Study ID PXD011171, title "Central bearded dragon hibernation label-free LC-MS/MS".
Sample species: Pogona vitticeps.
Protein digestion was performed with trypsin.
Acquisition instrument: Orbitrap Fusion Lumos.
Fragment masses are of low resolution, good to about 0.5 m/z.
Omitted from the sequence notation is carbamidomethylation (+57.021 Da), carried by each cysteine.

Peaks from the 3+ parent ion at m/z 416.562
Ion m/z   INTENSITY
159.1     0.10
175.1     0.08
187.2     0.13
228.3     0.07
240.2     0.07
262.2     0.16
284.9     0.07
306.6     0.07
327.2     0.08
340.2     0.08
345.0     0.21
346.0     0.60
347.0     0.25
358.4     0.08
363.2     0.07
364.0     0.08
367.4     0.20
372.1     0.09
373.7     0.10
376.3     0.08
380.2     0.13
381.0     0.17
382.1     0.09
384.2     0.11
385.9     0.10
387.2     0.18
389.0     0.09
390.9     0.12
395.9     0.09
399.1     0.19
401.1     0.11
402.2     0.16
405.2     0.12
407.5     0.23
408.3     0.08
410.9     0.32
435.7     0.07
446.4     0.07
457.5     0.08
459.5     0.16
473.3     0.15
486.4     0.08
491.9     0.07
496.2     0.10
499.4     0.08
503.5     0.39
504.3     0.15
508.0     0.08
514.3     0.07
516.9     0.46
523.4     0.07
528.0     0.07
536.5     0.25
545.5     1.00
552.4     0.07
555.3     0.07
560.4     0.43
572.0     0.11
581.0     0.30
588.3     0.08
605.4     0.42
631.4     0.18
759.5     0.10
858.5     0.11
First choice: SAGSGEKKTLNR
ID confidence: 0.99
Mods: none
Chemical formula: C50H90N18O19
Backbone bonds with an ion: 9 of 11
Protein: Myelin expression factor 2 (MYEF2, A0ABM5EXX8)
Measured neutral mass: 1246.664 Da
Order not fixed by the main ion series: G5-E6, L10-N11
Peak assignments: 159.1 -> b2 | 175.1 -> y1 | 373.7 -> b8^2 | 380.2 -> y6^2 | 384.2 -> y3-18 | 402.2 -> y3 | 410.9 -> precursor-18^3 | 473.3 -> y8^2 | 503.5 -> y4 | 516.9 -> y9^2 | 545.5 -> y10^2 | 581.0 -> y11^2 | 631.4 -> y5 | 759.5 -> y6